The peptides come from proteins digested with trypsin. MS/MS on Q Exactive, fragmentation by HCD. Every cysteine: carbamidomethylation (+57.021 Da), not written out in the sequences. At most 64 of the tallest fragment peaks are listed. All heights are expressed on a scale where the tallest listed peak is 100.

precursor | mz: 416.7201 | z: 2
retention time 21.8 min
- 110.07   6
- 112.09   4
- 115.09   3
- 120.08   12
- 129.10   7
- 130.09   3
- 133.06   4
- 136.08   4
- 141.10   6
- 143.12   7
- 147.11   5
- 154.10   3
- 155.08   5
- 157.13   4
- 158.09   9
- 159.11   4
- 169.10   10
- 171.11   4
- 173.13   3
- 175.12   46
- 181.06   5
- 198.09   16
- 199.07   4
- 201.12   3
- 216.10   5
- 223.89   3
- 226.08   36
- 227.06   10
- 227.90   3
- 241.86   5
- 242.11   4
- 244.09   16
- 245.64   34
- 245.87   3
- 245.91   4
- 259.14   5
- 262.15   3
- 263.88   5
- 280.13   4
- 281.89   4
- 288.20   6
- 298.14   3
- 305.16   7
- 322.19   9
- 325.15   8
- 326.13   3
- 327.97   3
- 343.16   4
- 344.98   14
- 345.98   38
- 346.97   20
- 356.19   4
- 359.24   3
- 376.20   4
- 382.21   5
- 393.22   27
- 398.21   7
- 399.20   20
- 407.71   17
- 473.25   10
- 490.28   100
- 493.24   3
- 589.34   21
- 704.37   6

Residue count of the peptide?
Its length is 7 residues.

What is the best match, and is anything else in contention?
QDVPAFR
Assignment confidence: almost certain

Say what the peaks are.
| m/z | ion |
|---|---|
| 112.09 | imm R-NH3 |
| 120.08 | imm F |
| 141.10 | int PA-CO |
| 158.09 | y1-NH3 |
| 169.10 | int PA |
| 175.12 | y1 |
| 216.10 | a2 |
| 226.08 | b2-H2O |
| 227.06 | b2-NH3 |
| 244.09 | b2 |
| 245.64 | y4 2+ |
| 305.16 | y2-NH3 |
| 322.19 | y2 |
| 325.15 | b3-H2O |
| 326.13 | b3-NH3 |
| 343.16 | b3 |
| 376.20 | y3-NH3 |
| 393.22 | y3 |
| 407.71 | precursor-H2O 2+ |
| 473.25 | y4-NH3 |
| 490.28 | y4 |
| 493.24 | b5-H2O |
| 589.34 | y5 |
| 704.37 | y6 |

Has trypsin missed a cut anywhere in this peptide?
No, none.